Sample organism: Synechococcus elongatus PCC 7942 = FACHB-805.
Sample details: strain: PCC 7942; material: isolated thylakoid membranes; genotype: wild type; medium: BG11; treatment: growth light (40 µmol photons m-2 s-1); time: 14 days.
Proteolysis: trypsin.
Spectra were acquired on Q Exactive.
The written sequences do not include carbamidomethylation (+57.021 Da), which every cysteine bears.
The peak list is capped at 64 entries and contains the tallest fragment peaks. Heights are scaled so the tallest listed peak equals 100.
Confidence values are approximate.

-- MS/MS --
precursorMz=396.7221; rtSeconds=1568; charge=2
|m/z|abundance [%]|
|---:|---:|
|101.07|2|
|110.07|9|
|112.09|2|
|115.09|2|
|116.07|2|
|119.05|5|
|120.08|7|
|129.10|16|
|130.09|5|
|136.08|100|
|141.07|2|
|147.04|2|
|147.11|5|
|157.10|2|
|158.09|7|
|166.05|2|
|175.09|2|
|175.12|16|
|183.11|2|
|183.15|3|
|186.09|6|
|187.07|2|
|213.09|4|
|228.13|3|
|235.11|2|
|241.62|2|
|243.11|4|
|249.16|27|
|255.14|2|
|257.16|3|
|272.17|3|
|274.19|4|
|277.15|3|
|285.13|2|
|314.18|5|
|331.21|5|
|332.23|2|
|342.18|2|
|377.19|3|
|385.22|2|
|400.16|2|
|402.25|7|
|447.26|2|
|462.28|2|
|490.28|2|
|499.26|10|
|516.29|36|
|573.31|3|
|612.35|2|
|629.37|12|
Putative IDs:
- YLNAGVR	very strong, 99%
PTMs: none | Calculated mass: 791.4290 Da | Mass error: +0.8 ppm | Matched intensity: 77% | Precursor neutral mass: 791.430 Da | Order taken from the database: none
Matched peaks: 175.12 is y1 +R, 274.19 is y2 +V, 331.21 is y3 +G, 402.25 is y4 +A, 516.29 is y5 +N, 629.37 is y6 +L, 277.15 is b2 +YL, 158.09 is y1-NH3, 257.16 is y2-NH3, 314.18 is y3-NH3, 385.22 is y4-NH3, 499.26 is y5-NH3, 612.35 is y6-NH3, 249.16 is a2, 129.10 is internal GV-CO, 157.10 is internal GV, 186.09 is internal NA, 228.13 is internal LN, 243.11 is internal NAG, 342.18 is internal NAGV, 112.09 is Imm-R-NH3, 136.08 is Imm-Y